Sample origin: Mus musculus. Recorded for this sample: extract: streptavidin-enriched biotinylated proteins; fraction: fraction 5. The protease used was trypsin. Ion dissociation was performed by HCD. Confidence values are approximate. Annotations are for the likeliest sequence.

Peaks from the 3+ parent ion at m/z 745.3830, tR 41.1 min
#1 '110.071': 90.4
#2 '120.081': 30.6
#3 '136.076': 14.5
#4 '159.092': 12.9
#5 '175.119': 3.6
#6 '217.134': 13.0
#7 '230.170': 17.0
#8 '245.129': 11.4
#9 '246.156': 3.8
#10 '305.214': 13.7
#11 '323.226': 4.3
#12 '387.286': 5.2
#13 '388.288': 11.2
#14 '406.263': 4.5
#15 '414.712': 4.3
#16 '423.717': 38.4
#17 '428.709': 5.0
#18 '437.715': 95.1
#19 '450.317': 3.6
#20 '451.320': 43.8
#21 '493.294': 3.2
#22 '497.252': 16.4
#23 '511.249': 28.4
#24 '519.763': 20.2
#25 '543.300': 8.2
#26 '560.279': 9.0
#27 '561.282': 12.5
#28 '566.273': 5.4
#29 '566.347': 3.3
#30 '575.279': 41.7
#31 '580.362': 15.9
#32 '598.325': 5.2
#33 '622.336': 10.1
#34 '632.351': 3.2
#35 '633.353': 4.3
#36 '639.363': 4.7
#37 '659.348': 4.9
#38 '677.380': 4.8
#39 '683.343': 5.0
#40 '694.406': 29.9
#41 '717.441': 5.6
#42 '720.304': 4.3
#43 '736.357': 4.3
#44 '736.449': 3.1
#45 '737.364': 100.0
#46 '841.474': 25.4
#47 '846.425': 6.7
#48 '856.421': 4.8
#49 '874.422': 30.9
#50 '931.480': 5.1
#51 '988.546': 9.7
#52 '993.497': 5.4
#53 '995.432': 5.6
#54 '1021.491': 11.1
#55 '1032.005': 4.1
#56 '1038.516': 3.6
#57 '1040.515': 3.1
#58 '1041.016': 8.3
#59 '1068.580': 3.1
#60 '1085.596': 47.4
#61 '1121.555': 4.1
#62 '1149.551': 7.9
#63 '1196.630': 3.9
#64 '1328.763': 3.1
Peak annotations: y1 +K[+304.2071] = 451.320, y2 +E = 580.362, y3 +N = 694.406, y4 +F = 841.474, y5 +F = 988.546, y6 +P = 1085.596, y6^2+ = 543.300, b1 +[+304.2071]-T = 406.263, b2 +S = 493.294, b3 +E = 622.336, b4 +D = 737.364, b5 +H = 874.422, b5^2+ = 437.715, b6 +F = 1021.491, b6^2+ = 511.249, b7 +Q = 1149.551, b7^2+ = 575.279, y3-NH3 = 677.380, y7-NH3 = 1196.630, y7-H2O^2+ = 598.325, b5-H2O^2+ = 428.709, b7-H2O^2+ = 566.273, a5 = 846.425, a6 = 993.497, a7 = 1121.555, int. PF-CO = 217.134, int. PF = 245.129, H immonium = 110.071, F immonium = 120.081, tag ion = 305.214
Suggested sequence: [+304.2071]-TSEDHFQPFFNEK[+304.2071]
Assignment confidence: 99%
PTMs: a TMTpro tag on the N-terminus and a TMTpro tag on K13; Elemental formula: C90[13C]14H150N20[15N]4O30; Cleavages seen: 12 of 12; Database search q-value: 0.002; Protein match: Prothrombin (F2, P00735); Protein positions: 318-330; Precursor neutral mass: 2233.127 Da